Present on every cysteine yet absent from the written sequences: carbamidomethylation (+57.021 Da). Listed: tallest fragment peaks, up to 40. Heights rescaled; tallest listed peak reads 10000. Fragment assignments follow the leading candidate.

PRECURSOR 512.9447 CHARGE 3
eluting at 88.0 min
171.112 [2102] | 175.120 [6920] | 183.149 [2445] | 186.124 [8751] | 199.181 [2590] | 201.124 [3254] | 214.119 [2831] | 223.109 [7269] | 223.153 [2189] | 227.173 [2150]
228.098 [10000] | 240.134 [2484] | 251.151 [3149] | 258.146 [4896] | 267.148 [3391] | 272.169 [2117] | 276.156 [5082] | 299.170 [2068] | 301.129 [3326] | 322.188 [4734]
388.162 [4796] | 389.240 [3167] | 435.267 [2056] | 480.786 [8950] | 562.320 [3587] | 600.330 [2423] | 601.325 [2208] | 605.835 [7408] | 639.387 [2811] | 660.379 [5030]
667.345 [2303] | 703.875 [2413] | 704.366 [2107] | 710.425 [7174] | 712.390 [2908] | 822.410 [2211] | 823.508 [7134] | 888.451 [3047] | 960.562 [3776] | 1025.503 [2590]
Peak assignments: b2 = 228.098 | y8^2+ = 480.786 | int NV-28 = 186.124 | y10^2+ = 605.835 | y6 = 710.425 | y7 = 823.508 | y2 = 276.156 | y2-18 = 258.146 | int SYH = 388.162 | int HIA = 322.188 | y8 = 960.562 | y9^2+ = 562.320 | int YH = 301.129 | y3 = 389.240 | int HI = 251.151 | y12^2+ = 712.390 | int NV = 214.119 | y5 = 639.387 | y12-17^2+ = 703.875 | a3 = 299.170
Top hit: [+42.0106]-ANVSYHIAHLLEK [99%]
Mods: acetylation on the N-terminus
Formula: C70H109N19O20
Explained intensity: 62%
Cleavages seen: 10 of 12
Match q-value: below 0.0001
Taxon: Bombyx mori
Observed mass: 1535.812 Da
Residues the ladder does not order: H9-L10, E12-K13

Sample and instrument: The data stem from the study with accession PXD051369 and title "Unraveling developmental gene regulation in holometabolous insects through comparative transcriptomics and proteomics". Organism(s): Bombyx mori. The protein sample was treated with trypsin for digestion. Acquisition: HCD on Orbitrap Exploris 480.